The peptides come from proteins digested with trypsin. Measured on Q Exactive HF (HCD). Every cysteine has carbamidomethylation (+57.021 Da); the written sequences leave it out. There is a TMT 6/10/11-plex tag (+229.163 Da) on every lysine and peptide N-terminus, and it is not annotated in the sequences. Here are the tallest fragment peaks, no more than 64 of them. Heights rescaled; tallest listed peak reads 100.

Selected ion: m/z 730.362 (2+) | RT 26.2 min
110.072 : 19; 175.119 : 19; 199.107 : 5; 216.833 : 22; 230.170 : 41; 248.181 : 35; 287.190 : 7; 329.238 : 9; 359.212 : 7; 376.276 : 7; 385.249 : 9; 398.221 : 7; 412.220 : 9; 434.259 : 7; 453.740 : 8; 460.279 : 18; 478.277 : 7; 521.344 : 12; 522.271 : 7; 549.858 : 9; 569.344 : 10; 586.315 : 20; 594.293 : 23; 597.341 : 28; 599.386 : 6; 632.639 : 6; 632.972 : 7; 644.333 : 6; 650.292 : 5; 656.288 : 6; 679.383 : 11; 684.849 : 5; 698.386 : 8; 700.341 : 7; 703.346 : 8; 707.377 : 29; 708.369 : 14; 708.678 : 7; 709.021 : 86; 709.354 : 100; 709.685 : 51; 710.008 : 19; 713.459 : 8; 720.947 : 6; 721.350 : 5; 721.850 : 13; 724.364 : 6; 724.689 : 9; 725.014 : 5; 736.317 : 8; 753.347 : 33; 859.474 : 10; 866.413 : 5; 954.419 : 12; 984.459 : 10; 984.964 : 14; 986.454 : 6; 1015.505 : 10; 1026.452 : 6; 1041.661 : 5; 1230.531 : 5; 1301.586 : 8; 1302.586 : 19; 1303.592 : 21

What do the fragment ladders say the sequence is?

At charge 2+, a precursor m/z of 730.362 gives a neutral mass of 1458.709 Da.

The y series goes from the C-terminus, and its starting value is water plus a proton (19.018):
y1 175.119: +156.101 = R
y ion 656.288: +481.169 = a gap, left open
y ion 753.347: +97.059 = P
y ion 1026.452: +273.105 = possibly C(+57.02) + L/I, or S + W
Last y ion to whole peptide (MH+): 433.26 = possibly F + G, after taking off the terminal +229.16

b series, N-terminal end first, starting from the mass of a proton (1.007):
b1 287.190: +286.183 = G with the terminal +229.16
b2 434.259: +147.069 = F
b3 594.293: +160.034 = C(+57.02)
b4 707.377: +113.084 = L/I

That gives GFCLP{481.169}R; these steps do not settle the rest. Any L could be I.

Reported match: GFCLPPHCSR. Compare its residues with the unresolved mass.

PHC[Carbamidomethyl]S accounts for the 481.169 gap (calc. 481.174).
Whole peptide: calculated 1458.706 Da, measured 1458.709.

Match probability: 0.99
Peak assignments: 230.170 [whole tag] | 753.347 [y6] | 707.377 [b4] | 594.293 [b3] | 110.072 [immonium H] | 175.119 [y1] | 721.850 [precursor-NH3++] | 679.383 [a4] | 736.317 [y6-NH3] | 434.259 [b2] | 287.190 [b1] | 656.288 [y5] | 1026.452 [y8] | 721.350 [precursor-H2O++]